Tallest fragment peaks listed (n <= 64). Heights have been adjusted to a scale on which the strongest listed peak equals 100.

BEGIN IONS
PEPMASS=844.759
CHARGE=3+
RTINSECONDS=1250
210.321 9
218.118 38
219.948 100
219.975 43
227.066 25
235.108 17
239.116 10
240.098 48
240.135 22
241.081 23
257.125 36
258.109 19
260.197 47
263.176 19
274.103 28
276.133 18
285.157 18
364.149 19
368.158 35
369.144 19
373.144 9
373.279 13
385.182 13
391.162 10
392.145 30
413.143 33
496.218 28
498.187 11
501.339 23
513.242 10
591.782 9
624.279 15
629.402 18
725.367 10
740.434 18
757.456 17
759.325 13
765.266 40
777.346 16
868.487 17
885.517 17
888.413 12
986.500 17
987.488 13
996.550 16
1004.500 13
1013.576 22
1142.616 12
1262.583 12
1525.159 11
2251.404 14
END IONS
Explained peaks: y2 +IK (260.197) | y3 +I (373.279) | y4 +Q (501.339) | y5 +Q (629.402) | y6 +Q (757.456) | y7 +Q (885.517) | y8 +Q (1013.576) | y9 +E (1142.616) | b3 +[Acetyl]-SDF (392.145) | b6 +QKE (777.346) | b8 +KV (1004.500) | b10 +EE (1262.583) | b14++ (888.413) | y6-NH3 (740.434) | y7-NH3 (868.487) | y8-NH3 (996.550) | b2-H2O (227.066) | b6-H2O (759.325) | b8-H2O (986.500) | b8-NH3 (987.488) | a3 (364.149) | internal QQQ (385.182) | internal DFQ (391.162) | internal QQQQ (513.242)
Sequence: [Acetyl]-SDFQKEKVEEQEQQQQQIIK (confidence 0.99)
Elemental formula: C108H174N30O40; Backbone bonds with an ion: 12 of 19; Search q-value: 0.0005

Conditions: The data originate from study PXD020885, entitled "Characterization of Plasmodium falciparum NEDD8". The sample comes from Saccharomyces cerevisiae. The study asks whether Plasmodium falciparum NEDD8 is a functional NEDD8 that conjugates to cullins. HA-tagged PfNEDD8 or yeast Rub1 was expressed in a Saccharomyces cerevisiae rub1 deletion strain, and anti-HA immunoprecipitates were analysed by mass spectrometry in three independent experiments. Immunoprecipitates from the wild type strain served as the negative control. The sample: strain: BY4741; material: anti-HA immunoprecipitate of cell lysate; genotype: rub1 deletion expressing HA-tagged yeast Rub1; treatment: anti-HA immunoprecipitation; medium: YPD; extract: in-gel tryptic digest. Cleavage enzyme: trypsin. For these measurements the instrument was Q Exactive HF and fragmentation was done by HCD.